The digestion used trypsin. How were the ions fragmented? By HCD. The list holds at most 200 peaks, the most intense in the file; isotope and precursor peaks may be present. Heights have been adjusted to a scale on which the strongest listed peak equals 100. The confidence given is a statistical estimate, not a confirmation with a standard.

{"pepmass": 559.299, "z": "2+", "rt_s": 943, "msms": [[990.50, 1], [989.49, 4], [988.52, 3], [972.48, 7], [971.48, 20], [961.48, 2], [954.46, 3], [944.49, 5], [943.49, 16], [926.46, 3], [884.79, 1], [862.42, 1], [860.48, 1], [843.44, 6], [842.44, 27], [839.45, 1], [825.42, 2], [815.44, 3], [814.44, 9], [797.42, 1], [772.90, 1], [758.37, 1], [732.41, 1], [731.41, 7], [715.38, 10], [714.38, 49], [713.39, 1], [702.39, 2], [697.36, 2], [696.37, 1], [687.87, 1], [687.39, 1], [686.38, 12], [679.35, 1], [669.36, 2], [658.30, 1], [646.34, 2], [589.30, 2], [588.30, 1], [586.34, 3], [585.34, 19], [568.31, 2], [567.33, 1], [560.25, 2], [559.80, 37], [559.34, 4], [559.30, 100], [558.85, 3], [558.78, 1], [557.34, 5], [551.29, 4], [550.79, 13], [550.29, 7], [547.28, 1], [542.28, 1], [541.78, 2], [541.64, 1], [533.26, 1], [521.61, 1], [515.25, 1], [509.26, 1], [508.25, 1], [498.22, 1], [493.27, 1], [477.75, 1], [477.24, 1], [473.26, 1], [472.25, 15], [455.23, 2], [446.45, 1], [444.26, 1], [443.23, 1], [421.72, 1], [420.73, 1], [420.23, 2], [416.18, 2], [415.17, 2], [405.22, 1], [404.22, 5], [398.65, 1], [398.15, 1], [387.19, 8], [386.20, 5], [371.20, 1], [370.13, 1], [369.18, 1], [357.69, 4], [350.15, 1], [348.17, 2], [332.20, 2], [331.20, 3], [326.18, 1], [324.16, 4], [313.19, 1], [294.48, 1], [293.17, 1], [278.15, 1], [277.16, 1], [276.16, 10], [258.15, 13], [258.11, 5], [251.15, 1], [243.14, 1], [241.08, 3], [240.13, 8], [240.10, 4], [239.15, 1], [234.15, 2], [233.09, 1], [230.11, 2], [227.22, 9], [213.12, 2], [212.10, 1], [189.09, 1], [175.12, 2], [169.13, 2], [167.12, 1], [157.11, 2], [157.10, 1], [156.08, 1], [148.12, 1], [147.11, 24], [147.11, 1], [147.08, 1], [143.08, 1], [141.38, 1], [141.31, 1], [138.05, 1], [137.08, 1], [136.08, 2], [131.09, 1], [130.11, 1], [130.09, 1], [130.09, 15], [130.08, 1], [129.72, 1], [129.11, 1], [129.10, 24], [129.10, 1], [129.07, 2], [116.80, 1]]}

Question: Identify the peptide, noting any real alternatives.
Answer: RVSELEQEK [almost certain, 99%]

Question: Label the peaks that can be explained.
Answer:
147.11 → y1
276.16 → y2
404.22 → y3
533.26 → y4
646.34 → y5
862.42 → y7
961.48 → y8
472.25 → b4
585.34 → b5
293.17 → b5^2
714.38 → b6
357.69 → b6^2
842.44 → b7
421.72 → b7^2
971.48 → b8
129.10 → y1-H2O
130.09 → y1-NH3
258.15 → y2-H2O
386.20 → y3-H2O
387.19 → y3-NH3
515.25 → y4-H2O
239.15 → b2-NH3
326.18 → b3-NH3
455.23 → b4-NH3
567.33 → b5-H2O
568.31 → b5-NH3
696.37 → b6-H2O
697.36 → b6-NH3
825.42 → b7-NH3
954.46 → b8-NH3
477.24 → b8-H2O^2
557.34 → a5
686.38 → a6
814.44 → a7
943.49 → a8
550.29 → precursor-H2O^2
550.79 → precursor-NH3^2
559.30 → precursor^2
230.11 → int EQ-CO
240.10 → int EQ-H2O
243.14 → int EL
258.11 → int EQ
371.20 → int LEQ
131.09 → y1-NH3+i
148.12 → y1+i
277.16 → y2+i
405.22 → y3+i
473.26 → b4+i
551.29 → precursor-NH3^2+i
559.80 → precursor^2+i
586.34 → b5+i
687.39 → a6+i
715.38 → b6+i
815.44 → a7+i
843.44 → b7+i
944.49 → a8+i
972.48 → b8+i